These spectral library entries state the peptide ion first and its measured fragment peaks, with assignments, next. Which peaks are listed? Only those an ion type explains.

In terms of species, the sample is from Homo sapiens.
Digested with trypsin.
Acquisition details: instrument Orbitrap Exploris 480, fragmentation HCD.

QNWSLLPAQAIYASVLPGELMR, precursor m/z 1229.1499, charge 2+
136.076 / 701 Imm-Y
159.092 / 856 Imm-W
175.119 / 479 y1
201.124 / 433 int(SL)
243.109 / 882 b2
368.192 / 463 int(PAQA)
429.187 / 590 b3
481.275 / 427 int(PAQAI)
498.208 / 596 b4-H2O
499.194 / 390 b4-NH3
516.219 / 441 b4
611.292 / 605 b5-H2O
612.282 / 459 b5-NH3
629.302 / 452 b5
702.360 / 2041 y6
724.377 / 565 b6-H2O
725.365 / 745 b6-NH3
742.385 / 558 b6
815.446 / 983 y7
1001.556 / 629 y9
1072.580 / 800 y10
1091.572 / 496 b10-H2O
1220.634 / 510 prec-NH3++
1235.646 / 1270 y11
1348.719 / 915 y12
1419.767 / 1046 y13
1547.823 / 386 y14
1548.823 / 505 y14 M+1
1618.857 / 401 y15
1619.858 / 543 y15 M+1
1715.914 / 10000 y16
1829.005 / 1160 y17
Certainty: confident

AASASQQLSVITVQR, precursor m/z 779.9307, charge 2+
143.082 / 1390 b2
159.076 / 1072 int(AS)
175.119 / 10000 y1
212.103 / 1877 b3-H2O
230.114 / 1997 b3
283.140 / 1382 b4-H2O
303.177 / 995 y2
402.246 / 1012 y3
503.293 / 3385 y4
616.378 / 3246 y5
715.446 / 1821 y6
802.478 / 8408 y7
915.562 / 7309 y8
1043.621 / 5770 y9
1171.677 / 3202 y10
1258.709 / 4429 y11
Certainty: confident